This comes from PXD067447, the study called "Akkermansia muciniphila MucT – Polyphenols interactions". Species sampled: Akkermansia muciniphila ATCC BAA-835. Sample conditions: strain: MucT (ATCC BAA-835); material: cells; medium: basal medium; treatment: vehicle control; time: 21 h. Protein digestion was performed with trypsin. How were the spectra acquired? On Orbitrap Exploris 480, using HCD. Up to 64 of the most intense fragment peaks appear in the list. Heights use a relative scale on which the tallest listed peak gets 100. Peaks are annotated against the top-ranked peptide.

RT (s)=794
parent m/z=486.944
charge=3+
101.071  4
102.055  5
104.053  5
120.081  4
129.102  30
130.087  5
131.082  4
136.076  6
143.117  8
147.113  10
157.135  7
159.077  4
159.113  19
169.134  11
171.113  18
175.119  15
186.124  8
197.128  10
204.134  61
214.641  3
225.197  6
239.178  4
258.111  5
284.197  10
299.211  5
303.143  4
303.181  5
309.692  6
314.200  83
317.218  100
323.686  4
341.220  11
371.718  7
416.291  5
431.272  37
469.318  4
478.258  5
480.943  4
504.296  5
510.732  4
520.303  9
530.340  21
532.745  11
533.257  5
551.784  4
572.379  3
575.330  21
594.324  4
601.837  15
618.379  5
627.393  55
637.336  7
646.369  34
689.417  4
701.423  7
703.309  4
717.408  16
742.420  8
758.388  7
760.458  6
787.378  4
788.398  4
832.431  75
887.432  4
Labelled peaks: 175.12 is y1 +R; 303.18 is y2 +Q; 431.27 is y3 +K; 530.34 is y4 +V; 627.39 is y5 +P; 314.20 is y5++; 742.42 is y6 +D; 371.72 is y6++; 504.30 is b4; 575.33 is b5 +A; 646.37 is b6 +A; 323.69 is b6++; 717.41 is b7 +A; 832.43 is b8 +D; 303.14 is b2-NH3; 480.94 is parent-H2O+++; 169.13 is internal PV-CO; 197.13 is internal PV; 101.07 is imm. Q; 136.08 is imm. Y
Best hit: YRIAAAADPVKQR
Assignment confidence: almost certain
Chemical formula: C64H107N21O18
Share of listed intensity explained: 48%
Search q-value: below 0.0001
Source protein: Oxidoreductase domain protein (Amuc_2166, B2UPU5)
Observed mass: 1457.810 Da
Residues whose order the peaks leave open: Y1-A4